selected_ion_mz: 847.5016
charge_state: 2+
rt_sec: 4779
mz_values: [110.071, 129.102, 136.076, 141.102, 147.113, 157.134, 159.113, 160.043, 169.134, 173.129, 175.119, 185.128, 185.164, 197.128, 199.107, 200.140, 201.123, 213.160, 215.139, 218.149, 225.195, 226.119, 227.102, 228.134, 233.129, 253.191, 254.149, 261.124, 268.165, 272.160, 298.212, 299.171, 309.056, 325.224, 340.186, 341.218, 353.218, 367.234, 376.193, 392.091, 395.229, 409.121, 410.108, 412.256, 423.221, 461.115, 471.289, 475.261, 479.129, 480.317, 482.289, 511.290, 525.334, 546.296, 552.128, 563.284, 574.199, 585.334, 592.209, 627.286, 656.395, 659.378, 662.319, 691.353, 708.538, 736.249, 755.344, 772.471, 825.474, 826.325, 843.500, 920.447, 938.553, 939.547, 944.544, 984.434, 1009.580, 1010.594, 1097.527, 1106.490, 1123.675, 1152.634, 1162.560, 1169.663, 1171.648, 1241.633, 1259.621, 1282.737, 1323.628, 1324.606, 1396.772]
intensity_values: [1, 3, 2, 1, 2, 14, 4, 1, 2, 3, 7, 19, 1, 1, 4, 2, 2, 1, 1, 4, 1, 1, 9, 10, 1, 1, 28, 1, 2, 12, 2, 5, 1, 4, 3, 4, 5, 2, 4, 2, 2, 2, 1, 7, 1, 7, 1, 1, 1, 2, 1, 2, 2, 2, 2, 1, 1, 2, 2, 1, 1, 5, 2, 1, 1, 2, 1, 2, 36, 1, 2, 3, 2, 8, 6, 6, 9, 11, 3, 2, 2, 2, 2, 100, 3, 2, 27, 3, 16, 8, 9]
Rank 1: AIINLPQTAILAVGSGR [99%]
PTMs: none; Calculated monoisotopic mass: 1692.9887 Da; Mass error: -0.0 ppm; Explained intensity: 42%; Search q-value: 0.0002; Neutral mass: 1692.989 Da
Matched peaks:
m/z 157.134: a2
m/z 175.119: y1
m/z 185.128: b2
m/z 228.134: int(AVG)
m/z 298.212: b3
m/z 341.218: int(IIN)
m/z 376.193: y4
m/z 395.229: b4-NH3
m/z 412.256: b4
m/z 475.261: y5
m/z 511.290: int(PQTAI)
m/z 525.334: b5
m/z 546.296: y6
m/z 585.334: y12^2
m/z 659.378: y7
m/z 772.471: y8
m/z 843.500: y9
m/z 944.544: y10
m/z 1152.634: y12-NH3
m/z 1169.663: y12
m/z 1282.737: y13
m/z 1396.772: y14

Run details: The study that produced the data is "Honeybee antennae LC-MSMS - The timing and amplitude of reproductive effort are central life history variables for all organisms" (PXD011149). The sample derives from Apis mellifera. Enzymatic digestion was performed using trypsin. The mass spectrometer was Q Exactive.